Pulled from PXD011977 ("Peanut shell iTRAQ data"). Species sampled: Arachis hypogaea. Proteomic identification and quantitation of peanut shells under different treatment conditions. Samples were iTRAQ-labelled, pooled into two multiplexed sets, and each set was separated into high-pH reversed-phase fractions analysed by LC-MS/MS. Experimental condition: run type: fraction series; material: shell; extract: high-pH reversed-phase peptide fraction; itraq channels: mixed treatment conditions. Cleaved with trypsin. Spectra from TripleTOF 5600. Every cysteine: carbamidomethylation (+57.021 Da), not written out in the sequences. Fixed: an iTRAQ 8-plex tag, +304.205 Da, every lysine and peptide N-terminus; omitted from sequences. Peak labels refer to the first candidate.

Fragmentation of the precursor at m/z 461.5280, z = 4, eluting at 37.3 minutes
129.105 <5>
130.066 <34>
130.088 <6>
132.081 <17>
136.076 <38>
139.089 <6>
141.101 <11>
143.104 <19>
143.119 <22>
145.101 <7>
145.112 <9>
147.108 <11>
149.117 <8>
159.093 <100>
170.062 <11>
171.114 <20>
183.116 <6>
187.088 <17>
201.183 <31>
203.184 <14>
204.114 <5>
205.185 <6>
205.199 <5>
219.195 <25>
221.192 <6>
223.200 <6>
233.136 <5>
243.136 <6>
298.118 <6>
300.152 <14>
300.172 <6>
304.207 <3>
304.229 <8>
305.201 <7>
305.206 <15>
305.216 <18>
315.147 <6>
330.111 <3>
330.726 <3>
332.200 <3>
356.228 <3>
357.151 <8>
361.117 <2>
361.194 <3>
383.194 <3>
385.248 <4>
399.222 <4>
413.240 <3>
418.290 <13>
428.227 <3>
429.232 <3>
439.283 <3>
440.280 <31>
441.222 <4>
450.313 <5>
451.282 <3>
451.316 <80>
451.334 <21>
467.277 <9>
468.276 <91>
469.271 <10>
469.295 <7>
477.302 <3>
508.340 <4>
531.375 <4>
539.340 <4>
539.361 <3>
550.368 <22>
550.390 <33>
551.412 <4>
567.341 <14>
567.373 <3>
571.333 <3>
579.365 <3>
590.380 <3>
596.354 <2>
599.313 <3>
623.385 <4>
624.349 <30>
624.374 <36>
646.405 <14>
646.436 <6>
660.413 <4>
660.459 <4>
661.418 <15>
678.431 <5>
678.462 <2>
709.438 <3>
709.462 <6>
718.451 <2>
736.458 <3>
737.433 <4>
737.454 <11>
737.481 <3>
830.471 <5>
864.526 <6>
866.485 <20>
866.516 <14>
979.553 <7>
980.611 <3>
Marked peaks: 451.316 -> y1 | 550.390 -> y2 | 864.526 -> y4 | 468.276 -> b1 | 567.341 -> b2 | 624.374 -> b3 | 737.454 -> b4 | 866.485 -> b5 | 661.418 -> y3-NH3 | 440.280 -> a1 | 539.340 -> a2 | 143.119 -> int. GI-CO | 171.114 -> int. GI | 243.136 -> int. IE | 300.172 -> int. LW | 315.147 -> int. WQ | 399.222 -> int. VGIE | 413.240 -> int. GIEL | 428.227 -> int. LWQ | 136.076 -> Y immonium | 159.093 -> W immonium
Candidates, best first: {"YVGIELWQVK": "99%"}
Modifications: only the fixed ones
Elemental formula: C74[13C]14H139N19[15N]2O21
Calculated monoisotopic mass: 1842.0865 Da
Error: -1.9 ppm
Share of listed intensity explained: 47%
Bonds covered: 8 of 9
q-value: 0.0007
Residues the ladder does not order: W7-Q8